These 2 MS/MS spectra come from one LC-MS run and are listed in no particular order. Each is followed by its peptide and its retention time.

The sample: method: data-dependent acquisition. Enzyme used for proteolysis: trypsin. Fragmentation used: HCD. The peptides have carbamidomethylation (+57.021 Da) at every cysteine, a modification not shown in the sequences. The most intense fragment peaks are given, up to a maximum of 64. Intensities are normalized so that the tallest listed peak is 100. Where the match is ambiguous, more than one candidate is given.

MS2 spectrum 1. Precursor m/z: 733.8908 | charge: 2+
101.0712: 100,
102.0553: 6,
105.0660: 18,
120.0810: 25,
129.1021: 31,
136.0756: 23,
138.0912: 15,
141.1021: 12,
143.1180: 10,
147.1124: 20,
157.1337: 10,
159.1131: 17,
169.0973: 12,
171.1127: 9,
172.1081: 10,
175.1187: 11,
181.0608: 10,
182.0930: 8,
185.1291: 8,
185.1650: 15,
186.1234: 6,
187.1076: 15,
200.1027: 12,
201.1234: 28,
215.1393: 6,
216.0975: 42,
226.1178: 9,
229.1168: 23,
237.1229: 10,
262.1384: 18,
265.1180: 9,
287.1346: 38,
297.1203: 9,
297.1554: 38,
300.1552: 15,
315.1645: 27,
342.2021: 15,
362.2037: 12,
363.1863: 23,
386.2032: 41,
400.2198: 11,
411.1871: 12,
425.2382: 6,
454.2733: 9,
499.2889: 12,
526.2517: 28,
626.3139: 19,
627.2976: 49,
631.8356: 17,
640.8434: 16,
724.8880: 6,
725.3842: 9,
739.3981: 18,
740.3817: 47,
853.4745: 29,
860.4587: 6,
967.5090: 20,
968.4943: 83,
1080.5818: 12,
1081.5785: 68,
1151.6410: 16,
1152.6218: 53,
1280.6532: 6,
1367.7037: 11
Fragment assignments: 147.1124: y1 +K, 262.1384: y2 +N(+0.98), 363.1863: y3 +T, 526.2517: y4 +Y, 627.2976: y5 +T, 740.3817: y6 +L, 853.4745: y7 +I, 968.4943: y8 +D, 1081.5785: y9 +L, 1152.6218: y10 +A, 1280.6532: y11 +Q, 640.8434: y11(2+), 1367.7037: y12 +S, 187.1076: b2 +VS, 315.1645: b3 +Q, 386.2032: b4 +A, 499.2889: b5 +L, 129.1021: y1-H2O, 631.8356: y11-H2O(2+), 169.0973: b2-H2O, 297.1554: b3-H2O, 159.1131: a2, 724.8880: prec-H2O(2+), 725.3842: prec-NH3(2+), 157.1337: AL-CO internal, 172.1081: QA-CO internal, 185.1291: AL internal, 200.1027: QA internal, 201.1234: LD-CO internal, 215.1393: LT internal, 216.0975: SQ internal, 229.1168: LD internal, 237.1229: TY-CO internal, 265.1180: TY internal, 287.1346: SQA internal, 300.1552: ALD internal, 342.2021: LDI internal, 400.2198: SQAL internal, 101.0712: Imm-Q, 136.0756: Imm-Y
What it could be:
1. VSQALDILTYTN(+0.98)K | very strong
Eluted at 41.3 min

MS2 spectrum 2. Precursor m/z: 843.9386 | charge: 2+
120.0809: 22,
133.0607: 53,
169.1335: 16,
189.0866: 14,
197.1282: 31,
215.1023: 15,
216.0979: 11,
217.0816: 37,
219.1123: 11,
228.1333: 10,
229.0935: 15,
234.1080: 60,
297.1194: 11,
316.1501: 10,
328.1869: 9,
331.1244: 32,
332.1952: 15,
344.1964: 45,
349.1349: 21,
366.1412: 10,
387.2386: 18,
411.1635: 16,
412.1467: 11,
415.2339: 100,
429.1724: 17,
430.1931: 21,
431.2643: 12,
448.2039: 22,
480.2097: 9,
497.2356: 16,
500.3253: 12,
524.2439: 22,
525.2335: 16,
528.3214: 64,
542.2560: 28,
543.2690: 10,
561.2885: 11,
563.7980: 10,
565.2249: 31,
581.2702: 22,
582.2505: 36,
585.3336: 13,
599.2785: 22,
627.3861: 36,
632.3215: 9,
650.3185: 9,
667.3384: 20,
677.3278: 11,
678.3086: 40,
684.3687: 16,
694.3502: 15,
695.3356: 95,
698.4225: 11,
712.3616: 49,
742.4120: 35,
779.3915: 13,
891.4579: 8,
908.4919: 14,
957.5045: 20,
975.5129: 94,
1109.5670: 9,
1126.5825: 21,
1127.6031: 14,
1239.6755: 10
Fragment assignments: 133.0607: y1 +N, 234.1080: y2 +T, 349.1349: y3 +D, 448.2039: y4 +V, 561.2885: y5 +I, 632.3215: y6 +A, 779.3915: y7 +F, 975.5129: y9 +PV, 429.1724: b4, 542.2560: b5 +L, 599.2785: b6 +G, 712.3616: b7 +I, 1126.5825: b11, 1239.6755: b12 +I, 216.0979: y2-H2O, 217.0816: y2-NH3, 331.1244: y3-H2O, 430.1931: y4-H2O, 957.5045: y9-H2O, 1127.6031: y11-H2O, 297.1194: b3-H2O, 411.1635: b4-H2O, 412.1467: b4-NH3, 524.2439: b5-H2O, 525.2335: b5-NH3, 581.2702: b6-H2O, 582.2505: b6-NH3, 694.3502: b7-H2O, 695.3356: b7-NH3, 891.4579: b9-NH3, 1109.5670: b11-NH3, 684.3687: a7, 169.1335: PV-CO internal, 197.1282: PV internal, 215.1023: VD internal, 219.1123: FA internal, 228.1333: NL internal, 229.0935: NN internal, 316.1501: VDT internal, 328.1869: IVD internal, 332.1952: FAI internal, 344.1964: PVF internal, 415.2339: PVFA internal, 431.2643: VFAI internal, 528.3214: PVFAI internal, 627.3861: PVFAIV internal, 120.0809: Imm-F
What it could be:
1. EANNLGIPVFAIVDTN | very strong
Eluted at 59.4 min